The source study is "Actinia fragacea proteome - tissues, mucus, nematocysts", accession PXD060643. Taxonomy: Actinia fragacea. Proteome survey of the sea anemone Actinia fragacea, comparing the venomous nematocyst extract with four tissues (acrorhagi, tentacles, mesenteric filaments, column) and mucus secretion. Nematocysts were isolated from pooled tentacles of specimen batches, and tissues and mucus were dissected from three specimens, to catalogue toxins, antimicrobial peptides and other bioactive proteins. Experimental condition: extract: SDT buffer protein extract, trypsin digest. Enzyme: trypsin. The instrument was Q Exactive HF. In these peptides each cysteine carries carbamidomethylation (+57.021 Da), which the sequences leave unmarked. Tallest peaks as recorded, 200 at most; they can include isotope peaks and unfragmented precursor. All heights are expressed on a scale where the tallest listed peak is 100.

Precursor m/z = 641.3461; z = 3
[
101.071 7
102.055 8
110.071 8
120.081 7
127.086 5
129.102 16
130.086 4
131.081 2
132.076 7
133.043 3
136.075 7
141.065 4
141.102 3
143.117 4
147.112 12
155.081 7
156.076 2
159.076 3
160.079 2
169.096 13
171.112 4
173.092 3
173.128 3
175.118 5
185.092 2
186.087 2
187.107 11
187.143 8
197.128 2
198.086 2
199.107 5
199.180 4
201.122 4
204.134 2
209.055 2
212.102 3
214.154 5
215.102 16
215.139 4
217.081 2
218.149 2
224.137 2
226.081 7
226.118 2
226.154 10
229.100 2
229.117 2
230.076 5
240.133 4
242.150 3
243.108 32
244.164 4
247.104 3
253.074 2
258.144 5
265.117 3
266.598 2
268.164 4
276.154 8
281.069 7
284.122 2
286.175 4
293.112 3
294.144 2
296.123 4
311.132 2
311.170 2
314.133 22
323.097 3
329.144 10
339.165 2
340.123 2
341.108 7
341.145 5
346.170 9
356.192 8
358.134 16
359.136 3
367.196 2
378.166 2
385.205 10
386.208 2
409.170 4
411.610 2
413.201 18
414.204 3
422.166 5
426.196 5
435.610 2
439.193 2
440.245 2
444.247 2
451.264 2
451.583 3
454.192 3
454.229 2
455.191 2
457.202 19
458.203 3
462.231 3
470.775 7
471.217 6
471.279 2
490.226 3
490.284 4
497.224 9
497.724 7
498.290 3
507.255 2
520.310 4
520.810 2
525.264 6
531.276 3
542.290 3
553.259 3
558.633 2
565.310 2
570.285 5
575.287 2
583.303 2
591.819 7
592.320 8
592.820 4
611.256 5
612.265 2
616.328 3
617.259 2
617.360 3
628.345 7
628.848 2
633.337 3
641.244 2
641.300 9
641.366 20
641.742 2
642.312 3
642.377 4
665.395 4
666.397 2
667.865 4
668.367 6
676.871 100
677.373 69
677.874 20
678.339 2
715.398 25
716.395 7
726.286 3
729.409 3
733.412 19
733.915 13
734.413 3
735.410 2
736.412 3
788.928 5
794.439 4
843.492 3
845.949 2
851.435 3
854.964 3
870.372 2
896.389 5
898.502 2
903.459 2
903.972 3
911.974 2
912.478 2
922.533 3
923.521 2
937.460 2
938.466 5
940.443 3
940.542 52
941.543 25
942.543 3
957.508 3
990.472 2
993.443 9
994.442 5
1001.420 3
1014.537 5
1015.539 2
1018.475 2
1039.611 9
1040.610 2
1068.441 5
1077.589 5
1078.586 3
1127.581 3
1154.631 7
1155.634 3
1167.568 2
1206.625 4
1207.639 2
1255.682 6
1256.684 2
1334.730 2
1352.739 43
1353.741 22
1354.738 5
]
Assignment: VDNQIPTDVPKPQTIEK (0.99)
PTMs: none | Calculated mass: 1921.0157 Da | Termini: one end was not made by the enzyme
Annotation: 101.07: Q immonium; 102.06: E immonium; 129.10: y_1-18; 130.09: y_1-17; 147.11: y_1; 171.11: int. PT-28; 187.11: a_2; 187.14: int. TI-28; 197.13: int. VP; 199.11: int. PT; 214.15: int. QI-28; 215.10: b_2; 215.14: int. TI; 217.08: int. TD; 226.12: int. PQ; 226.15: int. PK; 230.08: int. DN; 242.15: int. QI; 243.11: int. NQ; 258.14: y_2-18; 276.15: y_2; 296.12: int. PTD-18; 311.13: b_3-18; 314.13: int. PTD; 329.14: b_3; 356.19: int. NQI; 358.13: int. DNQ; 359.14: int. DNQ iso1; 413.20: int. PTDV; 414.20: int. PTDV iso1; 439.19: b_4-18; 440.25: int. QIPT; 451.26: int. PKPQ; 457.20: b_4; 458.20: b_4 iso1; 470.78: y_8^2; 471.22: int. DNQI; 471.28: y_8^2 iso1; 490.28: y_4; 520.31: y_9^2; 520.81: y_9^2 iso1; 542.29: a_5; 553.26: b_5-17; 570.29: b_5; 628.35: y_11^2; 628.85: y_11^2 iso1; 665.40: int. PKPQTI; 666.40: int. PKPQTI iso1; 667.87: y_12-18^2; 668.37: y_12-18^2 iso1; 676.87: y_12^2; 677.37: y_12^2 iso1; 677.87: y_12^2 iso2; 715.40: y_6; 716.40: y_6 iso1; 733.41: y_13^2; 733.92: y_13^2 iso1; 734.41: y_13^2 iso2; 788.93: y_14-17^2; 843.49: y_7; 845.95: y_15-17^2; 903.46: y_16-17^2; 911.97: y_16^2; 912.48: y_16^2 iso1; 922.53: y_8-18; 923.52: y_8-17; 940.54: y_8; 941.54: y_8 iso1; 942.54: y_8 iso2; 1039.61: y_9; 1040.61: y_9 iso1; 1154.63: y_10; 1155.63: y_10 iso1; 1255.68: y_11; 1256.68: y_11 iso1; 1334.73: y_12-18; 1352.74: y_12; 1353.74: y_12 iso1; 1354.74: y_12 iso2